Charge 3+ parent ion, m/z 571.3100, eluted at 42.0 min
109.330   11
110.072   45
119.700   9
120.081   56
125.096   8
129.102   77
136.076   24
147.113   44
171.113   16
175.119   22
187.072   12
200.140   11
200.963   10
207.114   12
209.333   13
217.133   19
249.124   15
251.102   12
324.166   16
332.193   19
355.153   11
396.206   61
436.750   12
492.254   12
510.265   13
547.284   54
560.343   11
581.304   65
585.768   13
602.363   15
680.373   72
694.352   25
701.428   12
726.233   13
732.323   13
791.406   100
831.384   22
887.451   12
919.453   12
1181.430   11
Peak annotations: H immonium = 110.072; F immonium = 120.081; y1-H2O = 129.102; y1 = 147.113; int(VA) = 171.113; b3 = 324.166; y3 = 332.193; y7 2+ = 396.206; b5-H2O = 492.254; b5 = 510.265; y5 = 547.284; b6 = 581.304; b7 = 680.373; y6 = 694.352; y7 = 791.406
Ranked matches: {"SVHSVAVIGAPFSQGQK": 0.99}
Modifications: none | Molecular formula: C76H122N22O23 | Mass error: +1.7 ppm | Explained intensity: 67% | Cleavages seen: 9 of 16 | Protein: Arginase-2, mitochondrial (ARG2, P78540) | Location: 22-38 | Measured neutral mass: 1710.908 Da

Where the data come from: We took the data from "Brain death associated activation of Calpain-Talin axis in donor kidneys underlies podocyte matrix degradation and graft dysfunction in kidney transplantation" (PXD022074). The sample analysed here came from Homo sapiens. Experimental condition: run type: fraction series; material: kidney cortex biopsy, pooled; fraction: gel slice 16. Proteins were cut into peptides with trypsin. Run on Q Exactive HF.